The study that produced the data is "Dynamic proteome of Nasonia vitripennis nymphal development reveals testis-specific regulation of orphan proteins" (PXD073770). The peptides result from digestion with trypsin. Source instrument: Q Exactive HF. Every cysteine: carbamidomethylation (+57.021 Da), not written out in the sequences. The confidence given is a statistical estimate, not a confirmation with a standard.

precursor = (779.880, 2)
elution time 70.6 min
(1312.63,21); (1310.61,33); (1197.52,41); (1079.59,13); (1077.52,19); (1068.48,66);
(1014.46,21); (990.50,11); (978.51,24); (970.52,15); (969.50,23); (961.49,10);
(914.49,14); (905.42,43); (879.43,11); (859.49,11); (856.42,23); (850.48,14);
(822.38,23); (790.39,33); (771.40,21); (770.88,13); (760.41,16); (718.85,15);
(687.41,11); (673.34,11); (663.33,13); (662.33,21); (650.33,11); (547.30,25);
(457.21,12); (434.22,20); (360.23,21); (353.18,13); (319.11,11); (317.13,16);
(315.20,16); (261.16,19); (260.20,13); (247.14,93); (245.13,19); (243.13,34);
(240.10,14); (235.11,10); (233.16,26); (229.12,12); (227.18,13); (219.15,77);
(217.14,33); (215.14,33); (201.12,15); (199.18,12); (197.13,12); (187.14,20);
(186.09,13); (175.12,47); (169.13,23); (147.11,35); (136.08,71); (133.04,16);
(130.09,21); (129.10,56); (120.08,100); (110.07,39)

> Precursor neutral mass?
1557.745 Da, which is the difference m/z − 1.00728 multiplied by 2.

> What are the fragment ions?
147.11: y1+, 260.20: y2+, 687.41: y6+, 850.48: y7+, 978.51: y8+, 1079.59: y9+, 186.09: b2+, 317.13: b3+, 129.10: y1-H2O+, 130.09: y1-NH3+, 961.49: y8-NH3+, 770.88: precursor-H2O++, 136.08: immonium Y

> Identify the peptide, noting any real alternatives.
1) QGMYTQYAENLLK (near certain)